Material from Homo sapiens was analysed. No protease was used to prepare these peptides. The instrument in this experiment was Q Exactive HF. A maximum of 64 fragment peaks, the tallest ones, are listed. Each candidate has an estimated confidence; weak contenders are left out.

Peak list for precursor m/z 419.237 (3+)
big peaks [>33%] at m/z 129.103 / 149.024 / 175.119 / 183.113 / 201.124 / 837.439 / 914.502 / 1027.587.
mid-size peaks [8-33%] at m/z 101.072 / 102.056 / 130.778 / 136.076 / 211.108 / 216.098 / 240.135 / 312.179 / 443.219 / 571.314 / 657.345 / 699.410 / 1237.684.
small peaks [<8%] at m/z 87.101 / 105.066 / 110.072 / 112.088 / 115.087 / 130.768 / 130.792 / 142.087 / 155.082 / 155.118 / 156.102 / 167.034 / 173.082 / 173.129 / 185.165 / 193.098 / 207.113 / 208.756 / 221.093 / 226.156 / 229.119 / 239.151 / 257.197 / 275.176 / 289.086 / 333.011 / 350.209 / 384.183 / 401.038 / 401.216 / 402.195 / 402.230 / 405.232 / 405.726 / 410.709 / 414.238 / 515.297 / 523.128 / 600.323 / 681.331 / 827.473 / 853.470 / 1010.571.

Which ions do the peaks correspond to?
175.119: y1, 312.179: y2, 443.219: y3, 571.314: y4, 699.410: y5, 350.209: y5 2+, 827.473: y6, 414.238: y6 2+, 914.502: y7, 1027.587: y8, 229.119: b2, 405.726: y6-NH3 2+, 211.108: b2-H2O, 102.056: a1, 201.124: a2, 101.072: Q immonium, 110.072: H immonium, 112.088: R-NH3 immonium

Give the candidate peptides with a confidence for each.
EVLSQKKMHR, secure

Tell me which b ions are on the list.
b2.

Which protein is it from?
Filamin-A (FLNA, P21333), residues 82 to 91.